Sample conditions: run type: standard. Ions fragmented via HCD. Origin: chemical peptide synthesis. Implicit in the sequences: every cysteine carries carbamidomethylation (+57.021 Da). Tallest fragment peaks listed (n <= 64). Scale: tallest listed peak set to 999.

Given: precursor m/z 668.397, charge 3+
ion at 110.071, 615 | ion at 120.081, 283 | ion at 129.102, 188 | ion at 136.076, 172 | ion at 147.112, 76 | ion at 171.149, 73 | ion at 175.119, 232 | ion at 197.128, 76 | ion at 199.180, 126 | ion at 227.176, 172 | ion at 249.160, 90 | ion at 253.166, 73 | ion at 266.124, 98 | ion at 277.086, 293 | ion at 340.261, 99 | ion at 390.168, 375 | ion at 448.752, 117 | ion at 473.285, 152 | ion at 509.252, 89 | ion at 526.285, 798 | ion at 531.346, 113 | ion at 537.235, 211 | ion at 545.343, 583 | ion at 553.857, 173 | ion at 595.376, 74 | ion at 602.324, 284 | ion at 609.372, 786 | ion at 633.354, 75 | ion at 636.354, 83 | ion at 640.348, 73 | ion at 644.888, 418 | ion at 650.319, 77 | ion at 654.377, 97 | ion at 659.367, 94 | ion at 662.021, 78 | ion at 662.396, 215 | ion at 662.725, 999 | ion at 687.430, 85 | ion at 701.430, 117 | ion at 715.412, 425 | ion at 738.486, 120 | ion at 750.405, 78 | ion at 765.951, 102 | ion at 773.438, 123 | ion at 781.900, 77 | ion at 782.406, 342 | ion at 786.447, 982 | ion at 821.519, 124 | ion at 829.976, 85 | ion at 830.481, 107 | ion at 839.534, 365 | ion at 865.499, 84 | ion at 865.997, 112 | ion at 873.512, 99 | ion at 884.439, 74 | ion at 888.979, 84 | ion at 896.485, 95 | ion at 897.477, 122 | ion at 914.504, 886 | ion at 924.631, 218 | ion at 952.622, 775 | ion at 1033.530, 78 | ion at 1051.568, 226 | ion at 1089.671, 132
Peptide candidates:
- IRLELLTIHQALEQAVR - 0.99
Chemical formula: C89H155N27O25 | Bonds covered: 11 of 16 | Measured neutral mass: 2002.169 Da
Interpreted peaks: precursor-NH3+++ = 662.725 | y7 = 786.447 | y8 = 914.504 | y9++ = 526.285 | b10++ = 609.372 | b8 = 952.622 | imm. H = 110.071 | b9++ = 545.343 | y6 = 715.412 | b11++ = 644.888 | b7 = 839.534 | y5 = 602.324 | y1 = 175.119 | y9 = 1051.568 | precursor-H2O+++ = 662.396 | int LL = 227.176 | y4 = 473.285 | b9 = 1089.671 | int LL-CO = 199.180 | b7-H2O = 821.519 | y8-NH3 = 897.477 | b6 = 738.486 | y8-H2O++ = 448.752 | b12++ = 701.430 | b15++ isotope = 865.997 | b14++ isotope = 830.481 | b13++ = 765.951 | int HQ = 266.124 | y8-H2O = 896.485 | b14++ = 829.976 | b15++ = 865.499 | y11++ = 633.354 | b2-NH3 = 253.166